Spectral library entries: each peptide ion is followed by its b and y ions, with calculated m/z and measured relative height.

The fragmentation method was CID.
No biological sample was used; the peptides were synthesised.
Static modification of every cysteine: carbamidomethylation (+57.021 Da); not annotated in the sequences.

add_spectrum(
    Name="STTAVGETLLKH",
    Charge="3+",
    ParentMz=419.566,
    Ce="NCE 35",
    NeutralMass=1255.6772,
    Mz=np.array([156.077,189.087,199.132,255.674,284.172,290.135,306.197,361.172,370.719,397.256,399.229,448.764,460.240,484.282,510.340,534.806,551.311,585.330,611.388]),
    h=np.array([0.100,0.120,0.020,0.010,0.030,0.010,0.150,0.030,0.020,0.070,0.200,0.110,0.020,0.240,0.040,1.000,0.050,0.050,0.050]),
    assignment=["y1","b2","y3++","y4++","y2","b3","y5++","b4","y6++","y3","y7++","y8++","b5","y9++","y4","y10++","b11++","y11++","y5"]
)

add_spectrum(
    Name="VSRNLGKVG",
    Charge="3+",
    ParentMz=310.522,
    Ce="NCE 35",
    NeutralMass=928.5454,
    Mz=np.array([187.108,229.130,237.158,285.672,294.179,360.224,372.230,378.230,415.746,457.252]),
    h=np.array([0.010,0.010,0.020,0.040,0.010,0.160,0.140,0.050,1.000,0.010]),
    assignment=["b2","b4++","y5++","b5++","y6++","y4","y7++","b7++","y8++","b4"]
)

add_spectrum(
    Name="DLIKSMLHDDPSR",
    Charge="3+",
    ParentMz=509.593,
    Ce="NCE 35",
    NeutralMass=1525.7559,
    Mz=np.array([175.119,229.118,262.151,342.202,344.689,359.204,363.662,401.231,420.204,469.760,470.297,474.231,485.724,527.273,529.240,557.329,584.787,589.258,593.288,633.313,649.830,676.829,688.370,706.372,726.317,801.454,839.401,970.441,1057.473]),
    h=np.array([0.073,0.183,0.012,0.085,0.037,1.000,0.268,0.037,0.073,0.207,0.171,0.232,0.098,0.195,0.390,0.024,0.817,0.451,0.756,0.049,0.768,0.024,0.073,0.110,0.122,0.219,0.012,0.012,0.024]),
    assignment=["y1","b2","y2","b3","b6++","y3","y6++","b7++","y7++","b8++","b4","y4","y8++","b9++","y9++","b5","b10++","y5","y10++","b11++","y11++","b12++","b6","y12++","y6","b7","y7","y8","y9"]
)

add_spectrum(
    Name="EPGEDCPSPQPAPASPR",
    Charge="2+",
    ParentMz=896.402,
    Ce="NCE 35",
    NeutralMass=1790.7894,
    Mz=np.array([272.172,284.124,359.204,430.241,460.751,527.294,528.194,552.793,598.331,632.809,688.224,695.383,783.354,823.442,831.881,872.309,920.495,969.362,1007.527,1097.420,1104.580,1264.610,1265.510,1379.637,1433.600,1520.632]),
    h=np.array([0.050,0.020,0.100,0.020,0.010,1.000,0.210,0.010,0.050,0.070,0.040,0.930,0.070,0.050,0.020,0.040,0.460,0.010,0.040,0.080,0.520,0.120,0.140,0.040,0.020,0.020]),
    assignment=["y2","b3","y3","y4","y9++","y5","b5","y11++","y6","y12++","b6","y7","y15++","y8","y16++","b8","y9","b9","y10","b10","y11","y12","b12","y13","b14","b15"]
)

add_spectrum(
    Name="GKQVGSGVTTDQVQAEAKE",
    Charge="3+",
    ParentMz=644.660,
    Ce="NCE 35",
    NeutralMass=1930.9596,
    Mz=np.array([186.124,276.155,314.182,338.169,347.193,357.201,387.703,407.725,413.251,451.733,458.248,470.272,476.235,509.246,515.762,547.272,557.304,559.770,579.791,610.294,614.326,629.325,659.828,675.331,688.339,693.355,713.394,728.873,731.855,760.365,774.399,793.394,809.900,814.442,828.913,873.929,892.961,902.458,915.489,1017.485,1030.516,1118.532,1158.575,1219.580,1257.643]),
    h=np.array([0.010,0.150,0.020,0.030,0.160,0.020,0.030,0.020,0.100,0.050,0.070,0.030,0.130,0.030,0.120,0.320,0.110,0.080,0.180,0.160,0.080,0.250,0.050,0.410,0.030,0.230,0.160,0.170,0.030,0.130,0.170,0.420,0.050,0.140,0.880,0.030,1.000,0.090,0.050,0.080,0.050,0.030,0.030,0.020,0.030]),
    assignment=["b2","y2","b3","y6++","y3","b8++","y7++","b9++","b4","y8++","b10++","b5","y4","y9++","b11++","y5","b6","y10++","b12++","y11++","b7","b13++","y12++","y6","y13++","b14++","b8","b15++","y14++","y15++","y7","b16++","y16++","b9","b17++","y17++","b18++","y8","b10","y9","b11","y10","b12","y11","b13"]
)

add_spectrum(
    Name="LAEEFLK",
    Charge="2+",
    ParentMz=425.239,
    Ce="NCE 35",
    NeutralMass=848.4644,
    Mz=np.array([147.113,185.128,260.197,314.171,333.179,368.697,407.265,443.214,536.308,590.282,665.350,703.366,736.388]),
    h=np.array([0.030,0.250,0.010,0.030,0.030,0.030,0.110,0.020,0.080,0.020,1.000,0.050,0.250]),
    assignment=["y1","b2","y2","b3","y5++","y6++","y3","b4","y4","b5","y5","b6","y6"]
)